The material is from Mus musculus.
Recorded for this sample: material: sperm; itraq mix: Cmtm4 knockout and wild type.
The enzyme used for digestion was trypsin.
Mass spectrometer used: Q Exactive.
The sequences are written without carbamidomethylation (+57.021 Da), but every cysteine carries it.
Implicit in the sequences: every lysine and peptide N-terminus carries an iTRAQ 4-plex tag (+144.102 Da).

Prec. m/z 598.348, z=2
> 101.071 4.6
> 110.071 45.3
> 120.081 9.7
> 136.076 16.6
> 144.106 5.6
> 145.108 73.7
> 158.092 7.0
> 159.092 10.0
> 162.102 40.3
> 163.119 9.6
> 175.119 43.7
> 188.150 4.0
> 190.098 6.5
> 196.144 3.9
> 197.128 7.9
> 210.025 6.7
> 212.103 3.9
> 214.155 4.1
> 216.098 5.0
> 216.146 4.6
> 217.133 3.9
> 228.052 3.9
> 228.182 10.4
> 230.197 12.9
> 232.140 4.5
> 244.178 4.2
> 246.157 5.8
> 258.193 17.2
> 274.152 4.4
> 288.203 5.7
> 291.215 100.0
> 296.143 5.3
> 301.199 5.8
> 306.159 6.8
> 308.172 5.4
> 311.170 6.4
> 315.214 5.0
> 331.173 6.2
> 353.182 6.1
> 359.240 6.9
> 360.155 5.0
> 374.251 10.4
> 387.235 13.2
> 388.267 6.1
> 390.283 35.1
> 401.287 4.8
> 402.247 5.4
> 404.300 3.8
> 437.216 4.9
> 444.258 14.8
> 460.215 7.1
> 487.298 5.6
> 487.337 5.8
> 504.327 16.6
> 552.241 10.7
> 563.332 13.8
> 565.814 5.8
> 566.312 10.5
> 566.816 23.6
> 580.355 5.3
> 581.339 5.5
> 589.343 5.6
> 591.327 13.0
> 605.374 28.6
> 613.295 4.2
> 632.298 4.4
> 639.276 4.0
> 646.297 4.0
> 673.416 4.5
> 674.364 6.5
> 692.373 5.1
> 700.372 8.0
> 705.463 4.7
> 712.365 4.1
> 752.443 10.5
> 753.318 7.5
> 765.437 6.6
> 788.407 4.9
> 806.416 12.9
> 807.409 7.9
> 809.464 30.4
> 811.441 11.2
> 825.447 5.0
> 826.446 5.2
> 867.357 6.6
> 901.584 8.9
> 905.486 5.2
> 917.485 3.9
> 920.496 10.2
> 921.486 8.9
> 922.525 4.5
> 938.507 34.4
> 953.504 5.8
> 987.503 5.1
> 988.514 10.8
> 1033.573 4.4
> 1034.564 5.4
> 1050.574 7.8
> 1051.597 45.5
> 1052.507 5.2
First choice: IEGFTNVK, almost certain, 99%
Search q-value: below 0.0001
Measured neutral mass: 1194.681 Da
Marked peaks: {"imm(F)": 120.081, "intact tag": 145.108, "a1": 230.197, "b1": 258.193, "y1": 291.215, "a2": 359.240, "b2": 387.235, "y2": 390.283, "b3": 444.258, "y3-NH3": 487.298, "y3": 504.327, "a4": 563.332, "parent-H2O++": 589.343, "b4": 591.327, "y4": 605.374, "b5-H2O": 674.364, "b5": 692.373, "y5": 752.443, "b6-H2O": 788.407, "b6": 806.416, "y6": 809.464, "b7": 905.486, "y7-H2O": 920.496, "y7-NH3": 921.486, "y7": 938.507}